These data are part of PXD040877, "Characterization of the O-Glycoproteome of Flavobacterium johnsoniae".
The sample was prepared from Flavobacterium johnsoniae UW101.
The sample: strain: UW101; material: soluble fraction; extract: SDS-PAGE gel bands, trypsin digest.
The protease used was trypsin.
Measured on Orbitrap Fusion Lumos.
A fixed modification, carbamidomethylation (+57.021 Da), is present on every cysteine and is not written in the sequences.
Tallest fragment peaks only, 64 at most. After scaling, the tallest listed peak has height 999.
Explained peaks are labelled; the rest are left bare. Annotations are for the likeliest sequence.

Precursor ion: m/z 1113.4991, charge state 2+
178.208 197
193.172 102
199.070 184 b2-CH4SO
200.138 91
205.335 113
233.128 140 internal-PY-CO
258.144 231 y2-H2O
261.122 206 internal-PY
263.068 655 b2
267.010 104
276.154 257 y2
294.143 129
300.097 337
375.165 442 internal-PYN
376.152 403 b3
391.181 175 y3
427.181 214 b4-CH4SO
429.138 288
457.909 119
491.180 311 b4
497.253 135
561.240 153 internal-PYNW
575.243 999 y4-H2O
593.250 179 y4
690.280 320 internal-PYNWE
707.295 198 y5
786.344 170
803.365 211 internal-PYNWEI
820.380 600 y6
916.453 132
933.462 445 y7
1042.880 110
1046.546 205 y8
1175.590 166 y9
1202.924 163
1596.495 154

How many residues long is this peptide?
Length: 17 residues.

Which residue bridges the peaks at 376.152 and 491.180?
Here the gap is 115.028, a match for aspartate (D) with its residue mass of 115.027.

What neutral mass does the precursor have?
By the relation M = (m/z − 1.00728) × 2, M is 2224.984 Da.

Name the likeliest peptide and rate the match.
M[+15.9949]DLDPYNWEIILNW[+15.9949]DEK 0.90

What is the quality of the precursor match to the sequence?
The calculated m/z equals 1113.5066; accordingly, the error equals -6.8 ppm.

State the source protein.
Fused isobutyryl-CoA mutase (icmF, A5FHG1), residues 512 to 528.